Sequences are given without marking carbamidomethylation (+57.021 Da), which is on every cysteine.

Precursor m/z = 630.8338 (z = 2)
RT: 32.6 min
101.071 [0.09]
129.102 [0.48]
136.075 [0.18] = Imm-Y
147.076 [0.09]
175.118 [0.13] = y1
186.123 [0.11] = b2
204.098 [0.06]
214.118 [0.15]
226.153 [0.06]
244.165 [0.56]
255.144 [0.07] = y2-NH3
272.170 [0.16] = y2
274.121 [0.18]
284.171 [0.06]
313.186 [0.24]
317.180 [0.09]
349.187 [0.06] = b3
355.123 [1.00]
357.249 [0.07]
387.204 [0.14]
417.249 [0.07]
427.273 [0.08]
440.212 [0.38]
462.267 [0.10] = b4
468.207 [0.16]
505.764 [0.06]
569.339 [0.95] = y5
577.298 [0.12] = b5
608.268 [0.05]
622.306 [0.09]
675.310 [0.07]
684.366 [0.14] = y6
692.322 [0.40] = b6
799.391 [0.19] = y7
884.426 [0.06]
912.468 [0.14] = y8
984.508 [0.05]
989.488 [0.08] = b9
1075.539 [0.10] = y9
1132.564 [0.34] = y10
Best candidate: KGYLDDPTVPR (near certain)
Modifications: none | Calculated monoisotopic mass: 1259.6510 Da | Mass error: +1.6 ppm | Explained intensity: 43% | Bonds covered: 8 of 10 | Source protein: Glucose-6-phosphate 1-dehydrogenase (G6PD, P11413) | Taxon: Homo sapiens | Observed mass: 1259.653 Da | Peptide ends: one end was not made by the enzyme

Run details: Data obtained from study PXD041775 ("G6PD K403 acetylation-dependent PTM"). Source species: Homo sapiens. Conditions of this sample: strain: HEK293T; material: immunoprecipitated Flag-tagged G6PD (gel band); extract: anti-Flag immunoprecipitation, in-gel tryptic digest. Peptides were generated by digestion with trypsin. Setup: Q Exactive, HCD.